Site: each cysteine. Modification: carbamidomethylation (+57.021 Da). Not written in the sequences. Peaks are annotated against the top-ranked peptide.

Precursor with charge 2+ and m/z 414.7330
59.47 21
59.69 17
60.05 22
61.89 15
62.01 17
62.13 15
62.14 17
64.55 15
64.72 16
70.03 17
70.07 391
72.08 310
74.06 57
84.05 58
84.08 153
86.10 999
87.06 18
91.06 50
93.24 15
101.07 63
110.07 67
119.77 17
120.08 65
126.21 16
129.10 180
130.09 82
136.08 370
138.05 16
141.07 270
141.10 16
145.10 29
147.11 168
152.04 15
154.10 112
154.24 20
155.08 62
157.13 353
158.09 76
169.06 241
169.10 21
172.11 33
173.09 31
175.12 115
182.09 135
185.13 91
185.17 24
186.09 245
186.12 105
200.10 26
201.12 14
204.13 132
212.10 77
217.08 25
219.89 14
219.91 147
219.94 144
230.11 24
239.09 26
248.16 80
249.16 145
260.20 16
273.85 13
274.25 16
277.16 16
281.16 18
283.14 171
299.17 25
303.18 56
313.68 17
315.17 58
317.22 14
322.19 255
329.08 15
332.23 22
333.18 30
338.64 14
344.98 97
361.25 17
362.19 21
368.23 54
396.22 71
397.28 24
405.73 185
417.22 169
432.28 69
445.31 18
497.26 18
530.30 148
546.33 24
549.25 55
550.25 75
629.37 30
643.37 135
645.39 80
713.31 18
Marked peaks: y1 = 147.11; y2 = 248.16; y3 = 361.25; y4 = 432.28; y5 = 546.33; y6 = 643.37; y6 2+ = 322.19; b2 = 186.09; b3 = 283.14; y1-H2O = 129.10; y1-NH3 = 130.09; y6-NH3 2+ = 313.68; b2-NH3 = 169.06; a2 = 158.09; int NAL = 299.17; int PNAL = 396.22; imm. P = 70.07; imm. T = 74.06; imm. K-NH3 = 84.08; imm. L/I = 86.10; imm. N = 87.06
Matches:
* ANPNALTK (confident)
Modifications: none; Theoretical neutral mass: 827.4501 Da; Precursor error: +1.6 ppm; Cleavages seen: 6 of 7; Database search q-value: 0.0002; Organism: Drosophila melanogaster; Order not shown by the fragments: A1-N2

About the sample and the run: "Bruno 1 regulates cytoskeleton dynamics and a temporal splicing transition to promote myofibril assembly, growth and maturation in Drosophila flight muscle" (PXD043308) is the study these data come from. Taxon: Drosophila melanogaster. Experimental condition: material: flight muscle. Digestion protease: trypsin. Instrument = Q Exactive HF; fragmentation = HCD.